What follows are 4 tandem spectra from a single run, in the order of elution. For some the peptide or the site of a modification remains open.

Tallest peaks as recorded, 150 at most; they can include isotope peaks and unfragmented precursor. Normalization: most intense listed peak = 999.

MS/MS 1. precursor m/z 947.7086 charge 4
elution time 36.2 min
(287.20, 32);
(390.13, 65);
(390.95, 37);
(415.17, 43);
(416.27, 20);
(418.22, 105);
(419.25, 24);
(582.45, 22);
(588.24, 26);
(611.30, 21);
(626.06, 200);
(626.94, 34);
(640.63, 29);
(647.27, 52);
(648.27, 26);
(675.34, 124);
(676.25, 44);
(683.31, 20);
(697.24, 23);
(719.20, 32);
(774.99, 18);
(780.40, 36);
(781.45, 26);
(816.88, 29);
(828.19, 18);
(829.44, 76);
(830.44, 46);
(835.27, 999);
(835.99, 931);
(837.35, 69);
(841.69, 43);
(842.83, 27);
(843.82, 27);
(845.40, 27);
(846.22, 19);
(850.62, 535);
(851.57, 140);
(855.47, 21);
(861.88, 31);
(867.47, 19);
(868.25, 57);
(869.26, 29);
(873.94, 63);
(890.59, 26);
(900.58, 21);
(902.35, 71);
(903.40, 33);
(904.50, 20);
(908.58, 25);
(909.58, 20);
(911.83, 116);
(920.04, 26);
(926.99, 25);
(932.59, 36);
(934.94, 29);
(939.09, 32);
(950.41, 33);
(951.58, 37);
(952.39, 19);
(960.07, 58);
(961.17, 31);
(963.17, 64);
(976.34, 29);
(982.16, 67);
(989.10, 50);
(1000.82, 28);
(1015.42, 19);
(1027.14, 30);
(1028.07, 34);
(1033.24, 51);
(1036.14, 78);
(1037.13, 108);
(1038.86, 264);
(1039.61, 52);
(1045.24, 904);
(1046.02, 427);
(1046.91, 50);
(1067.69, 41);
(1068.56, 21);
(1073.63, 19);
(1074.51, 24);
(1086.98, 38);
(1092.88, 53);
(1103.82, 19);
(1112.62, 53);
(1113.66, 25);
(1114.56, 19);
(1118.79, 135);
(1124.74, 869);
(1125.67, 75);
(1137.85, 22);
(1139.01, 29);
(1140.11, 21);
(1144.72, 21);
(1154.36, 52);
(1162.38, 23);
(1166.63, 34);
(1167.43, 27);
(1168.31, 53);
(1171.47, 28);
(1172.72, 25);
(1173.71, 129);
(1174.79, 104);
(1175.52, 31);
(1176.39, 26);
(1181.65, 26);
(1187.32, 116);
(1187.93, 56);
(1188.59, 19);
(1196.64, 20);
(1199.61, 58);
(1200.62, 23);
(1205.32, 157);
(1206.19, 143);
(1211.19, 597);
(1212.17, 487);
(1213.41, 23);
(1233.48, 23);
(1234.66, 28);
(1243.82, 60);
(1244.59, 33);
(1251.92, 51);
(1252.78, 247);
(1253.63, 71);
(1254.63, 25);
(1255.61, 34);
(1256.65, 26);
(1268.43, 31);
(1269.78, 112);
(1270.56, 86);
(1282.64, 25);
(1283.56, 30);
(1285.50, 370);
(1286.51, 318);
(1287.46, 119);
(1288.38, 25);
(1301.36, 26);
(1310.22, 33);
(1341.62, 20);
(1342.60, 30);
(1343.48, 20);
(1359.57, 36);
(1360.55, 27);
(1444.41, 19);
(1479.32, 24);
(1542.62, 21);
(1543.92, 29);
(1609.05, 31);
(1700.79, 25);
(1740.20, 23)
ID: (tmt)-GMP(ox)GSP(ox)GGPGNDGK(tmt)P(ox)GPP(ox)GSQGESGRP(ox)GPP(ox)GPSGPR (0.35); or (tmt)-GMP(ox)GSPGGP(ox)GNDGK(tmt)P(ox)GPP(ox)GSQGESGRP(ox)GPP(ox)GPSGPR (0.25)
Ion assignments (first sequence): {"683.31": "y7+", "780.40": "y8+", "837.35": "y9+", "950.41": "y10+", "626.06": "y13++", "1045.24": "y22++", "835.27": "y24+++", "1038.86": "y31+++", "287.20": "b1+", "418.22": "b2+", "588.24": "b4+", "675.34": "b5+", "845.40": "b7+", "1285.50": "b12+", "1342.60": "b13+", "850.62": "b14++", "1205.32": "b22++", "1269.78": "b23++", "911.83": "y19++ or y26+++", "676.25": "b5+ isotope", "1286.51": "b12+ isotope", "1343.48": "b13+ isotope"}

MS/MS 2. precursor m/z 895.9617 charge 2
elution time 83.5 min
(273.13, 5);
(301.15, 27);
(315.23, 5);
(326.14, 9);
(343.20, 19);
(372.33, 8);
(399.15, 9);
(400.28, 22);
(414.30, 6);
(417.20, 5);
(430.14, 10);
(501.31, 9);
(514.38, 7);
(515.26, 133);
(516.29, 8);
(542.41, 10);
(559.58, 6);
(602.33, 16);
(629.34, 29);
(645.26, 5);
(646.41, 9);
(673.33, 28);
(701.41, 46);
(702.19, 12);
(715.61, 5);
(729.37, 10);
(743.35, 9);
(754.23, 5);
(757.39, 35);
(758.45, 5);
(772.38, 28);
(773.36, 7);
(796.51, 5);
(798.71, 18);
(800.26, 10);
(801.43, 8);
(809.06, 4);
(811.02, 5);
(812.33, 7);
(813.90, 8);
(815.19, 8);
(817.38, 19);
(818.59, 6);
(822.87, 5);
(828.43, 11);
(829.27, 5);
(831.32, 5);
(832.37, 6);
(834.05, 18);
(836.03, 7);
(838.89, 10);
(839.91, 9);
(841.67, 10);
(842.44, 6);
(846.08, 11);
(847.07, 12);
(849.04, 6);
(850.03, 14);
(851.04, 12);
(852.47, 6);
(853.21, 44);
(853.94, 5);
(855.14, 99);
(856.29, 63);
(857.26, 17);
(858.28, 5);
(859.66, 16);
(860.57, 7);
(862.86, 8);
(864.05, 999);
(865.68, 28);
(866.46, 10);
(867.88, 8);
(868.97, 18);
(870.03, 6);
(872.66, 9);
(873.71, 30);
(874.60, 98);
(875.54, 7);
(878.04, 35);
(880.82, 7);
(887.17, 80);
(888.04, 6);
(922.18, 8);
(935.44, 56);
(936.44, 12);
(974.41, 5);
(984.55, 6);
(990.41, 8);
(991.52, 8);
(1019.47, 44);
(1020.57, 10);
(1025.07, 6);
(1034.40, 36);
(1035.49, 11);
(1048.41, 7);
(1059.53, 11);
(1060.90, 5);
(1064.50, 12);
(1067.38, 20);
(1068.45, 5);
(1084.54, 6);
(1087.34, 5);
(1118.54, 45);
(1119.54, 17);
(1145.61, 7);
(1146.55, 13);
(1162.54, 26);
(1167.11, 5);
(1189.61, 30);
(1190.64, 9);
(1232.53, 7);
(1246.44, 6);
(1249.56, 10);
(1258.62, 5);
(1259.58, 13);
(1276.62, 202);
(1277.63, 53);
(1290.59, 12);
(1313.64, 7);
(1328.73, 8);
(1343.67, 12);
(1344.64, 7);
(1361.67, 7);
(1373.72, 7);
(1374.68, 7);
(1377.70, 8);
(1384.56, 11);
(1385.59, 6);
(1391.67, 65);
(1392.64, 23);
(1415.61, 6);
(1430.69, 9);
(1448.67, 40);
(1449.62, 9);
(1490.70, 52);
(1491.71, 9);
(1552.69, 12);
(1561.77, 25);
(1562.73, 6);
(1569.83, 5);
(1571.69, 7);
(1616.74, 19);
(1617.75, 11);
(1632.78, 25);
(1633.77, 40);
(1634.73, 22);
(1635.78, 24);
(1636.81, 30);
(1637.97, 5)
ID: (tmt)-LAQSNGW(kyn)GVM(ox)VSHR (0.35)
Ion assignments: {"1162.54": "y10+", "1448.67": "y13+", "629.34": "b4+", "1276.62": "b10-NH3+", "772.38": "a6+", "1019.47": "a8+", "1118.54": "a9+", "887.17": "parent-H2O++", "1277.63": "b10-NH3+ isotope", "1449.62": "y13+ isotope"}

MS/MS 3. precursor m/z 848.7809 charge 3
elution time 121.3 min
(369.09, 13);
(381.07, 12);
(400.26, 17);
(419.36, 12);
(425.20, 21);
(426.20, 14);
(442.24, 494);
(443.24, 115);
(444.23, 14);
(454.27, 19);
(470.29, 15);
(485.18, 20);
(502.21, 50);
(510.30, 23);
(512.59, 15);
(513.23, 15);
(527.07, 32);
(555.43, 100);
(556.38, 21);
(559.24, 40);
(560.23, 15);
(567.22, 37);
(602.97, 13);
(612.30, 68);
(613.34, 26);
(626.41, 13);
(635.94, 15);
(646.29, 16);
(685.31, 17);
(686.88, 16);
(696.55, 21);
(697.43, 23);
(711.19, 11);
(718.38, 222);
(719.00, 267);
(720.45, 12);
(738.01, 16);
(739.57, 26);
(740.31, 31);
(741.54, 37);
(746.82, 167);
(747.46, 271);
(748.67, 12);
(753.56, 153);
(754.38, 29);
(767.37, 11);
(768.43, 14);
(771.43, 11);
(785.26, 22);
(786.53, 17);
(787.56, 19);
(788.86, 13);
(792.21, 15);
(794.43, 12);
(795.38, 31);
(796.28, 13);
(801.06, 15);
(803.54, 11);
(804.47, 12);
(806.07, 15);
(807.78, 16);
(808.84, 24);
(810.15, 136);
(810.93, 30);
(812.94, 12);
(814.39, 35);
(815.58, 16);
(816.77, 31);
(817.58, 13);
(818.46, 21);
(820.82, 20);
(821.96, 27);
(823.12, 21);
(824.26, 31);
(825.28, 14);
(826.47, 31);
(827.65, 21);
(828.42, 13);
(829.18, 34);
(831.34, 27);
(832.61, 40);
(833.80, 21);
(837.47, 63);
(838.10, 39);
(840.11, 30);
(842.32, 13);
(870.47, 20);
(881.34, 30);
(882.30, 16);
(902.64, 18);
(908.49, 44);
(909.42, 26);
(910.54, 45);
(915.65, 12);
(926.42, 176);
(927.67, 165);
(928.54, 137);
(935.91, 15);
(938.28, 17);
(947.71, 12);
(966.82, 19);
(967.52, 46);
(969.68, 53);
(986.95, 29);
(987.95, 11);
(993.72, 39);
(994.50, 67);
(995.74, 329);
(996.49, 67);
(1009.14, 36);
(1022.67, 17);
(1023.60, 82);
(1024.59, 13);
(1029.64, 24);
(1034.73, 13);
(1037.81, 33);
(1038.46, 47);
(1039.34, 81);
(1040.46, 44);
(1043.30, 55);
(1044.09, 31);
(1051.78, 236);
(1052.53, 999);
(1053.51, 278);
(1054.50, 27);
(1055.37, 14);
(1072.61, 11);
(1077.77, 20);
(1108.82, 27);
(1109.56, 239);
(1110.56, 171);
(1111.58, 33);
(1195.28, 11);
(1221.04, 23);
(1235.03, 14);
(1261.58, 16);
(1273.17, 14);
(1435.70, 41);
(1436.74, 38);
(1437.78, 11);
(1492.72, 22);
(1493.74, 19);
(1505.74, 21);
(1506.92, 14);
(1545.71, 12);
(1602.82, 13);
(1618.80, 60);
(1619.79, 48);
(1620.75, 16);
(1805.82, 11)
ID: (tmt)-GSQGPP(ox)GP(ox)IGP(ox)P(ox)GLIGEQGIP(ox)GPR (0.25); or (tmt)-GSQGP(ox)P(ox)GPIGP(ox)P(ox)GLIGEQGIP(ox)GPR (0.10)
Ion assignments (first sequence): {"442.24": "y4+", "612.30": "y6+", "740.31": "y7+", "926.42": "y9+", "1039.34": "y10+", "1435.70": "y14+", "718.38": "y14++", "1492.72": "y15+", "746.82": "y15++", "993.72": "y20++", "502.21": "b3+", "559.24": "b4+", "826.47": "b7+", "1052.53": "b9+", "1109.56": "b10+", "1505.74": "b14+", "753.56": "b14++", "1618.80": "b15+", "810.15": "b15++", "995.74": "b19++", "1051.78": "b20++", "425.20": "y4-NH3+", "908.49": "y9-H2O+", "485.18": "b3-NH3+", "555.43": "y5+ or b10++", "443.24": "y4+ isotope", "560.23": "b4+ isotope", "613.34": "y6+ isotope", "827.65": "b7+ isotope", "1040.46": "y10+ isotope", "1053.51": "b9+ isotope", "1110.56": "b10+ isotope", "1436.74": "y14+ isotope", "1493.74": "y15+ isotope", "1506.92": "b14+ isotope", "1619.79": "b15+ isotope"}

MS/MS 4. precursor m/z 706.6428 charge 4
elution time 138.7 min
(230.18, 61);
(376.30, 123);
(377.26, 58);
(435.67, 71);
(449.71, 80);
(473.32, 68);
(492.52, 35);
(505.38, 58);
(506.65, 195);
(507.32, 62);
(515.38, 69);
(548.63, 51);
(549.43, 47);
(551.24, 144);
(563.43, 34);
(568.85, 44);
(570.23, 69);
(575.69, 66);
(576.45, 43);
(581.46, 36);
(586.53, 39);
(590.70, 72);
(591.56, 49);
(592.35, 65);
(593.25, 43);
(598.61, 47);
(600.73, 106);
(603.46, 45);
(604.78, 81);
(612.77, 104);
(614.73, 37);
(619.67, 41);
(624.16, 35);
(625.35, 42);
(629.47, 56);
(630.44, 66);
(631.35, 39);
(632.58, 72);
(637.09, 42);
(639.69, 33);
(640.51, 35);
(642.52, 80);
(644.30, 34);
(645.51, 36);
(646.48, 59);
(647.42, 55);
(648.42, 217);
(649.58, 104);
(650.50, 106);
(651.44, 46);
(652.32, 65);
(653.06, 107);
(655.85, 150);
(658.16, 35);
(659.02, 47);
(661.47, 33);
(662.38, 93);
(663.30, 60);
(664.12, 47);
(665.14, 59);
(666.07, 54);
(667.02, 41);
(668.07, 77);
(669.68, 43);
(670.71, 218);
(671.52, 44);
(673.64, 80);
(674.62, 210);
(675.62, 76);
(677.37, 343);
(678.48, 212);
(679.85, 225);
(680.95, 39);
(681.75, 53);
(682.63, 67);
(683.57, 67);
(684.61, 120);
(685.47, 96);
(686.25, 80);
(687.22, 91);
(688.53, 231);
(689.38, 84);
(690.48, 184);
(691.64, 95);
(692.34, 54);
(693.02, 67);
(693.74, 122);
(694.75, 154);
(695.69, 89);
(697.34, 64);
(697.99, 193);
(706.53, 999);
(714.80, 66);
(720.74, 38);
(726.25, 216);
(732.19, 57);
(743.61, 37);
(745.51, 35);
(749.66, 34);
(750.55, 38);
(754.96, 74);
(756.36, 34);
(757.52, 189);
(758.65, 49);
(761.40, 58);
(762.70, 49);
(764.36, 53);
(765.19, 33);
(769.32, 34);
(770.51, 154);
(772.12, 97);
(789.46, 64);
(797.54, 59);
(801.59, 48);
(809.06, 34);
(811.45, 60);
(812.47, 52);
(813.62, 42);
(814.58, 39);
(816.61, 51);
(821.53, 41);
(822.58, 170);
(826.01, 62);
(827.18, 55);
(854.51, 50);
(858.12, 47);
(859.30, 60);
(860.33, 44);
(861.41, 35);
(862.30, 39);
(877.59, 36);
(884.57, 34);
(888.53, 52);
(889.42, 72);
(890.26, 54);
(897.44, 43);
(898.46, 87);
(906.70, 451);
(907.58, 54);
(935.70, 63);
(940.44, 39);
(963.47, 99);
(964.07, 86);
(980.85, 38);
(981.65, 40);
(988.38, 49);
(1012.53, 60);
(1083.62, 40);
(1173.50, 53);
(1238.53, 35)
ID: (tmt)-W(kyn)IDIHNPATNEVVGRVPQSTK(tmt) (0.85)
Ion assignments: {"376.30": "y1+", "692.34": "y4+", "789.46": "y5+", "888.53": "y6+", "551.24": "y8++", "650.50": "y10++", "772.12": "y12++", "822.58": "y13++", "858.12": "y14++", "906.70": "y15++", "688.53": "y17+++", "726.25": "y18+++", "648.42": "b3+", "761.40": "b4+", "898.46": "b5+", "1012.53": "b6+", "506.65": "b6++", "505.38": "a2+", "649.58": "b3+ isotope"}

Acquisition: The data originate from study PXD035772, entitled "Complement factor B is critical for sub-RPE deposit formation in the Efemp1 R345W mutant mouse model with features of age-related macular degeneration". Biological source: Mus musculus. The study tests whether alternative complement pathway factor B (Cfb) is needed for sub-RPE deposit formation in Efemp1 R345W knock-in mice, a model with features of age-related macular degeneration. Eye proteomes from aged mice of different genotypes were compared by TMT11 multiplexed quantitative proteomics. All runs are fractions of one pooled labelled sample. Cleaved with trypsin. Acquisition details: instrument Orbitrap Fusion Lumos, fragmentation CID. MS2 resolution: low (0.5 m/z tolerance).